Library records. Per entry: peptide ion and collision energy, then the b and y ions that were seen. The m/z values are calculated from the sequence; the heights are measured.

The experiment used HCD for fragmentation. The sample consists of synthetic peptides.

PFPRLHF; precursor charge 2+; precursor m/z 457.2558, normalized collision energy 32
166.086[160] (y1)
245.128[70] (b2)
303.145[70] (y2)
335.195[50] (y5 2+)
374.716[30] (b6 2+)
408.729[30] (y6 2+)
416.229[20] (y3)
572.330[30] (y4)
669.383[1000] (y5)
748.425[30] (b6)
816.452[260] (y6)

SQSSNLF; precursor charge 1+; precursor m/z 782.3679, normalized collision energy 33
216.098[1000] (b2)
279.170[140] (y2)
303.130[350] (b3)
393.213[50] (y3)
504.205[150] (b5)
617.289[450] (b6)

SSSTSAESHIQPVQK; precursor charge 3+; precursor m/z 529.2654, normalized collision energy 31
147.113[200] (y1)
175.071[660] (b2)
262.103[20] (b3)
275.171[200] (y2)
374.240[40] (y3)
425.251[80] (y7 2+)
468.767[220] (y8 2+)
471.293[760] (y4)
533.288[150] (y9 2+)
568.807[380] (y10 2+)
599.351[160] (y5)
612.323[930] (y11 2+)
662.846[560] (y12 2+)
706.362[1000] (y13 2+)
712.435[210] (y6)
749.878[140] (y14 2+)
849.494[120] (y7)
936.526[150] (y8)
1065.569[60] (y9)
1136.606[30] (y10)
1223.638[40] (y11)

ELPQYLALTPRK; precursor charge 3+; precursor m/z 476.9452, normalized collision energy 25
243.134[68] (b2)
251.161[11] (y4 2+)
343.221[11] (y6 2+)
399.763[23] (y7 2+)
400.267[80] (y3)
481.295[68] (y8 2+)
501.314[68] (y4)
545.324[68] (y9 2+)
593.851[1000] (y10 2+)
614.398[45] (y5)
685.436[57] (y6)
798.520[34] (y7)
961.583[68] (y8)

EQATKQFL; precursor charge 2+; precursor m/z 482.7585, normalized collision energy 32
132.102[1000] (y1)
258.108[360] (b2)
279.170[480] (y2)
329.146[60] (b3)
407.229[240] (y3)
535.324[520] (y4)
636.372[480] (y5)
686.347[180] (b6)
707.409[760] (y6)
833.415[80] (b7)

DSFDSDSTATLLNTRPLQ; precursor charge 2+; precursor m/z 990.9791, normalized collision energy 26
147.076[120] (y1)
203.066[110] (b2)
260.160[30] (y2)
350.135[110] (b3)
357.213[420] (y3)
465.162[290] (b4)
513.314[290] (y4)
552.194[200] (b5)
614.362[340] (y5)
667.221[140] (b6)
728.405[1000] (y6)
754.253[110] (b7)
812.876[20] (b15 2+)
841.489[960] (y7)
855.300[110] (b8)
889.950[20] (y16 2+)
917.945[20] (b17 2+)
926.337[110] (b9)
954.573[550] (y8)
1027.385[90] (b10)
1055.621[750] (y9)
1126.658[460] (y10)
1140.469[50] (b11)
1227.706[210] (y11)
1253.553[50] (b12)
1314.738[170] (y12)
1429.765[70] (y13)
1516.797[40] (y14)
1624.745[40] (b15)

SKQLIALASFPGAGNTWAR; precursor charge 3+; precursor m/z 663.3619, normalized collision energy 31
175.119[40] (y1)
216.134[30] (b2)
246.156[20] (y2)
344.193[10] (b3)
377.745[20] (b7 2+)
413.263[10] (b8 2+)
432.235[40] (y3)
457.277[30] (b4)
465.233[920] (y9 2+)
533.283[30] (y4)
538.767[60] (y10 2+)
570.361[70] (b5)
641.398[110] (b6)
647.326[50] (y5)
704.347[190] (y6)
754.482[80] (b7)
775.385[120] (y7)
825.519[60] (b8)
832.406[390] (y8)
929.459[1000] (y9)
1059.620[50] (b10)
1076.527[40] (y10)
1163.559[40] (y11)
1234.596[20] (y12)

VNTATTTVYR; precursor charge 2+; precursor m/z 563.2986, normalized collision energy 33
175.119[120] (y1)
214.119[630] (b2)
315.166[220] (b3)
338.182[110] (y2)
386.203[20] (b4)
437.251[100] (y3)
487.251[30] (b5)
538.298[240] (y4)
639.346[410] (y5)
740.394[1000] (y6)
811.431[580] (y7)
912.479[840] (y8)
1026.521[160] (y9)

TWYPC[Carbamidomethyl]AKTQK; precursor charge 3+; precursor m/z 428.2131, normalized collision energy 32
147.113[110] (y1)
275.171[20] (y2)
288.134[200] (b2)
368.195[90] (y6 2+)
376.219[90] (y3)
416.721[1000] (y7 2+)
498.253[200] (y8 2+)
504.314[50] (y4)
575.351[150] (y5)
735.382[290] (y6)
832.435[260] (y7)

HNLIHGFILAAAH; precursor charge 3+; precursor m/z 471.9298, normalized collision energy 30
156.077[1000] (y1)
227.114[260] (y2)
252.109[120] (b2)
298.151[130] (y3)
308.172[360] (b5 2+)
336.682[660] (b6 2+)
365.193[170] (b3)
369.188[230] (y4)
410.217[610] (b7 2+)
466.759[450] (b8 2+)
468.756[100] (y9 2+)
478.277[430] (b4)
482.272[330] (y5)
523.301[240] (b9 2+)
558.819[190] (b10 2+)
595.356[90] (y6)
672.358[100] (b6)
799.446[150] (y8)
819.426[120] (b7)

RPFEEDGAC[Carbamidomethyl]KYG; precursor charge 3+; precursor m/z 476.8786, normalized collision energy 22
239.103[100] (y2)
254.161[450] (b2)
264.118[120] (y4 2+)
265.640[40] (b4 2+)
299.636[100] (y5 2+)
328.147[190] (y6 2+)
330.161[90] (b5 2+)
367.198[120] (y3)
385.661[110] (y7 2+)
387.674[140] (b6 2+)
401.230[260] (b3)
416.185[150] (b7 2+)
450.182[10] (y8 2+)
451.704[140] (b8 2+)
527.228[1000] (y4)
530.272[490] (b4)
588.237[30] (y10 2+)
595.767[120] (b10 2+)
598.265[170] (y5)
655.287[360] (y6)
659.315[320] (b5)
677.298[140] (b11 2+)
770.314[220] (y7)
774.342[220] (b6)
831.363[310] (b7)
899.356[50] (y8)
902.400[100] (b8)
1062.431[80] (b9)